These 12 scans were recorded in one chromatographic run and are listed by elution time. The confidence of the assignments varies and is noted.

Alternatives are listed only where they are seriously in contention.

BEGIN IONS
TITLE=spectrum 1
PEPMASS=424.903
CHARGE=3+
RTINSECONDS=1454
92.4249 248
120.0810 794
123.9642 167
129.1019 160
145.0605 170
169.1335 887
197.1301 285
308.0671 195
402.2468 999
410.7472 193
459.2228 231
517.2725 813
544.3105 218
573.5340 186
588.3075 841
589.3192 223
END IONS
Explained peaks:
402.25: y_4
517.27: y_5
588.31: y_6
169.13: PV-CO internal
197.13: PV internal
120.08: imm F
589.32: y_6 M+1
Top hit: FDIPVIADGGIR, 90%

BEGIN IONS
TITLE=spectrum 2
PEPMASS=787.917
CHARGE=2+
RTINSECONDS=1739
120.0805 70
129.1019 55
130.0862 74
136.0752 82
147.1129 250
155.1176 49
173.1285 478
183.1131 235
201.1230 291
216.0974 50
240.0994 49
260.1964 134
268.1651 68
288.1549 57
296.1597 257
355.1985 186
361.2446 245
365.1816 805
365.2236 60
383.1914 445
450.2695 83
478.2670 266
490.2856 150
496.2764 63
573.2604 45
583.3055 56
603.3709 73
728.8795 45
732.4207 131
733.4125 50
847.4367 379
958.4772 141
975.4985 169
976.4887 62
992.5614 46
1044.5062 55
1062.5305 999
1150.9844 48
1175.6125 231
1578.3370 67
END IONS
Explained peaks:
147.11: y_1
260.20: y_2
361.24: y_3
490.29: y_4
603.37: y_5
732.42: y_6
847.44: y_7
975.50: y_8
1062.53: y_9
1175.61: y_10
129.10: y_1-H2O
130.09: y_1-NH3
958.48: y_8-NH3
296.16: b_3-NH3
383.19: b_4-NH3
496.28: b_5-NH3
583.31: b_6-NH3
173.13: LS-CO internal
183.11: LS-H2O internal
201.12: LS internal
216.10: SQ internal
288.15: SLS internal
733.41: y_6 M+1
976.49: y_8 M+1
Top hit: QALSLSQDELETLK, 99%

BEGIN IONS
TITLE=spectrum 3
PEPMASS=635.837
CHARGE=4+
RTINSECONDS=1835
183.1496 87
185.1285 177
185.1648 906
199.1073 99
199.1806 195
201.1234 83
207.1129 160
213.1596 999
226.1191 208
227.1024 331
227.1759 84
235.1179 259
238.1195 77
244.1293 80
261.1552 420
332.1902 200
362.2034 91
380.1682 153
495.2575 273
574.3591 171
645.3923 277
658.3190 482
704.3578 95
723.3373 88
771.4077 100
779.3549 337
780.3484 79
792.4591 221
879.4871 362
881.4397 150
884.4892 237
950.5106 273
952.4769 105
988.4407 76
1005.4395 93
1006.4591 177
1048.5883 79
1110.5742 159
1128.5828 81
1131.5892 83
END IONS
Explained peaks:
261.16: y_2
574.36: y_5
645.39: y_6
792.46: y_7
879.49: y_8
1131.59: b_11
244.13: y_2-NH3
226.12: AGP internal
Top hit: HQITHTISVGGFSAGPASFASLLNK, 90%

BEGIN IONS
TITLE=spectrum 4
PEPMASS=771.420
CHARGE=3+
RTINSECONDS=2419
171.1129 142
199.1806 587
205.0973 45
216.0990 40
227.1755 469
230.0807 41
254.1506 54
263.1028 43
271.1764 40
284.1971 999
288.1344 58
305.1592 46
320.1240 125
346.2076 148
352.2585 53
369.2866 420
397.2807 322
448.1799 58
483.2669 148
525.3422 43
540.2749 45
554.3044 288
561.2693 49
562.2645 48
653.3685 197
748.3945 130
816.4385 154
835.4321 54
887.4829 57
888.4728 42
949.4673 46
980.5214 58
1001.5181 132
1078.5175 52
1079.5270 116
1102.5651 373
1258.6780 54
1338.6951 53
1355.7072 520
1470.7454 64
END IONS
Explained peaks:
346.21: y_3
483.27: y_4
554.30: y_5
653.37: y_6
816.44: y_7
887.48: y_8
1001.52: y_9
1102.57: y_10
1355.71: y_13
1470.75: y_14
227.18: b_2
284.20: b_3
397.28: b_4
199.18: a_2
369.29: a_4
171.11: LG internal
205.10: GF internal
216.10: TN internal
254.15: PGV internal
263.10: FD internal
320.12: GFD internal
540.27: PGVTNA internal
888.47: y_8 M+1
Top hit: ILGILGAGFDPGVTNAYVAHAQK, 99%
Likely interfering peptide: EWFENSPLFSER/2 at m/z 770.86, with y_6 748.39, y_7 835.43, y_8 949.47, y_9 1078.52

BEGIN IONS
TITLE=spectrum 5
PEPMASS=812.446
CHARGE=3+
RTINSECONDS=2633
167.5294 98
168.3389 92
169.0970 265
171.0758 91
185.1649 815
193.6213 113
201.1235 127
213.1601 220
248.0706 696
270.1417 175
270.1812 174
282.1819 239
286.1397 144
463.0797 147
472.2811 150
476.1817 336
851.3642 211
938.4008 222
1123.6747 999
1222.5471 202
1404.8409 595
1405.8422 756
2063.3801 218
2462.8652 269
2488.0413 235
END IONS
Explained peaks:
472.28: y_4
1123.67: y_10
1404.84: y_13
248.07: b_2
476.18: b_4
282.18: LPA internal
286.14: DIG internal
1405.84: y_13 M+1
Top hit: SC[Carbamidomethyl]LDIGSGAGLPAIPLALEKPEVK, 60%

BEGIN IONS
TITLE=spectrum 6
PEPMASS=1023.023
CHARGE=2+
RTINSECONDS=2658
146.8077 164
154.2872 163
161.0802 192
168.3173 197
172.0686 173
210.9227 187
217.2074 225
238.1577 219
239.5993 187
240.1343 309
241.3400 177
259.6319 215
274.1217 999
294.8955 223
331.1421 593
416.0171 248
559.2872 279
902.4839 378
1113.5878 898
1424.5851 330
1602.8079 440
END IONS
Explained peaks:
1113.59: y_9
274.12: b_2
331.14: b_3
Top hit: LC[Carbamidomethyl]GITAGASTPDWIIENVK, 60%

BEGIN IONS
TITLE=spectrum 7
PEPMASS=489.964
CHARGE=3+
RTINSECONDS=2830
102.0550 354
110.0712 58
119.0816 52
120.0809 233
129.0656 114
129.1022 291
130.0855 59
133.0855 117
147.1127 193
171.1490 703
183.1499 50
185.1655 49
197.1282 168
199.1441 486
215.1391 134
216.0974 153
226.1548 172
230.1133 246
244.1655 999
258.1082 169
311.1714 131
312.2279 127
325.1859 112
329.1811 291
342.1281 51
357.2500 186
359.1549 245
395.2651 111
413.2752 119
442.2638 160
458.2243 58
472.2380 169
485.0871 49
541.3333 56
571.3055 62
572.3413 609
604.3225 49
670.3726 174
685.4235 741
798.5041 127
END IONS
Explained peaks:
147.11: y_1
244.17: y_2
357.25: y_3
572.34: y_5
685.42: y_6
798.50: y_7
199.14: b_2
312.23: b_3
413.28: b_4
541.33: b_5
670.37: b_6
129.10: y_1-H2O
130.09: y_1-NH3
226.15: y_2-H2O
395.27: b_4-H2O
171.15: a_2
197.13: IT-H2O internal
215.14: IT internal
216.10: SQ internal
230.11: TQ internal
258.11: QE internal
311.17: LSQ-H2O internal
329.18: LSQ internal
359.15: TQE internal
442.26: VITQ internal
472.24: ITQE internal
102.06: imm E
Top hit: VVITQEILSQLPK, 99%

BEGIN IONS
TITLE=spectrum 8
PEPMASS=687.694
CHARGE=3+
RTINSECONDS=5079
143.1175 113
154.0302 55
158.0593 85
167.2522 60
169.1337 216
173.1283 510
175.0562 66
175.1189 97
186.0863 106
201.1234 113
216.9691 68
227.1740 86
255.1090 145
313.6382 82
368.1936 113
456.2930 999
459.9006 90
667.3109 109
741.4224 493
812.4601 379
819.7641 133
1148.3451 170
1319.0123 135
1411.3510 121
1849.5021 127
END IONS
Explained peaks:
175.12: y_1
456.29: y_4
741.42: y_7
812.46: y_8
186.09: b_2
255.11: b_3-H2O
368.19: b_4-H2O
173.13: SL-CO internal
201.12: SL internal
Top hit: NASLYLFDEPVAGIDPIAR, 90%

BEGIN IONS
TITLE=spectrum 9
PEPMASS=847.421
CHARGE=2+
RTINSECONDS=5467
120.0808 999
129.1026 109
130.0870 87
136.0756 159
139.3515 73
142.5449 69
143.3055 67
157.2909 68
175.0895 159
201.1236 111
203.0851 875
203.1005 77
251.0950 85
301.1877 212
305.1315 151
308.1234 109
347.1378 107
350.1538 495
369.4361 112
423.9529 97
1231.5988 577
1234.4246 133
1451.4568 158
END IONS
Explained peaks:
1231.60: y_10
203.09: b_2
350.15: b_3
129.10: y_1-H2O
130.09: y_1-NH3
175.09: a_2
120.08: imm F
136.08: imm Y
Top hit: AMFLPTLDANYYFK, 60%

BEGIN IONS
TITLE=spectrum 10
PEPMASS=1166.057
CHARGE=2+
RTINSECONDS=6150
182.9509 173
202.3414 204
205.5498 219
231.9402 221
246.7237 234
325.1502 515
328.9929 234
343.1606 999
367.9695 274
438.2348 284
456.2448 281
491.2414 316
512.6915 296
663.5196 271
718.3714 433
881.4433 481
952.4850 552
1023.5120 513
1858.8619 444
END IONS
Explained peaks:
491.24: y_4
718.37: y_6
881.44: y_7
952.49: y_8
1023.51: y_9
343.16: b_4-H2O
456.24: b_5-H2O
Top hit: SATTLFGSGWNWAAYNLDTQK, 90%

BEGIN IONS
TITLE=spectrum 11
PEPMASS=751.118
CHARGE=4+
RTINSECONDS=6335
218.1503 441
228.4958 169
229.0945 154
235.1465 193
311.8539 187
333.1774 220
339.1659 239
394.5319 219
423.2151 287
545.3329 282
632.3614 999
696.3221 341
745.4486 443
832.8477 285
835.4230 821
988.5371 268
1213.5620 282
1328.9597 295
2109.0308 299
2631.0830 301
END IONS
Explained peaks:
218.15: y_2
333.18: y_3
545.33: y_5
632.36: y_6
745.45: y_7
988.54: y_9
229.09: b_3
835.42: b_8
423.22: WHV internal
Top hit: GGNAIWHVPC[Carbamidomethyl]FAAFPSATENELSVLDAK, 90%

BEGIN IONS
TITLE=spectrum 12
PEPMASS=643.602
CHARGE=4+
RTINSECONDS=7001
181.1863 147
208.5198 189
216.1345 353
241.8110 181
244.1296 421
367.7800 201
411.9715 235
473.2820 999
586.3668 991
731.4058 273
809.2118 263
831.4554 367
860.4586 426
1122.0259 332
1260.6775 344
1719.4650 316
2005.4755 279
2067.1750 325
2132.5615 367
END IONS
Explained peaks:
473.28: y_4
586.37: y_5
831.46: y_7
Top hit: FIQRDEVTHLILFQNMINALR, 60%

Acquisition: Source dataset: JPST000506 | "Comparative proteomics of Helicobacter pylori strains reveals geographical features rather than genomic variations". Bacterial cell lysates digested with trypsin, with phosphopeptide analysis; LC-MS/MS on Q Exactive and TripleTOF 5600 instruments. Experimental condition: organism: Helicobacter pylori. The protein sample was treated with trypsin for digestion.